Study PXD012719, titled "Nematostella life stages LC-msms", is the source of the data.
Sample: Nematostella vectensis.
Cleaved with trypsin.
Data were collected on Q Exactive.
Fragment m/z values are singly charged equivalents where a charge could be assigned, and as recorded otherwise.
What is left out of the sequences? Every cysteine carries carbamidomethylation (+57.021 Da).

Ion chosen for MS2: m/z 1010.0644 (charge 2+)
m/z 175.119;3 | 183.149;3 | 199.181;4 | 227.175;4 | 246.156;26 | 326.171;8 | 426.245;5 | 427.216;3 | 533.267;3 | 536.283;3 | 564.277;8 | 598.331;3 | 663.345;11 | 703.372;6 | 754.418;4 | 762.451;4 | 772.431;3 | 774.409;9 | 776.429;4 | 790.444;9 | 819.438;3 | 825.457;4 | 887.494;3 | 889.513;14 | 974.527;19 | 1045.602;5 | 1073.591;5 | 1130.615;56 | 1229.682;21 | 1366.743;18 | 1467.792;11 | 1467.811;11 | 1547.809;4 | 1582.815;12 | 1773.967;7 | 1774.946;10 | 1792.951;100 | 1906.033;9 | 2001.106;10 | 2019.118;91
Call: ILPIDTHVGVSIAGLTADAR (0.99)
Formula: C89H151N25O28
Theoretical neutral mass: 2018.1160 Da
Precursor mass error: -0.9 ppm
Explained intensity: 90%
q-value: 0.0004
Order taken from the database: P3-I4, G14-L15, T16-D18
Annotated peaks:
m/z 175.119;3 [y1+] | 183.149;3 [?] | 199.181;4 [a2+] | 227.175;4 [b2+] | 246.156;26 [y2+] | 326.171;8 [int. PID] | 426.245;5 [?] | 427.216;3 [int. PIDT] | 533.267;3 [y5+] | 536.283;3 [?] | 564.277;8 [int. PIDTH] | 598.331;3 [?] | 663.345;11 [int. PIDTHV] | 703.372;6 [y7+] | 754.418;4 [?] | 762.451;4 [a7+] | 772.431;3 [b7-H2O+] | 774.409;9 [y8+] | 776.429;4 [?] | 790.444;9 [b7+] | 819.438;3 [?] | 825.457;4 [?] | 887.494;3 [y9+] | 889.513;14 [b8+] | 974.527;19 [y10+] | 1045.602;5 [b10+] | 1073.591;5 [y11+] | 1130.615;56 [y12+] | 1229.682;21 [y13+] | 1366.743;18 [y14+] | 1467.792;11 [y15+] | 1467.811;11 [?] | 1547.809;4 [?] | 1582.815;12 [y16+] | 1773.967;7 [b18+] | 1774.946;10 [y18-H2O+] | 1792.951;100 [y18+] | 1906.033;9 [y19+] | 2001.106;10 [?] | 2019.118;91 [prec+]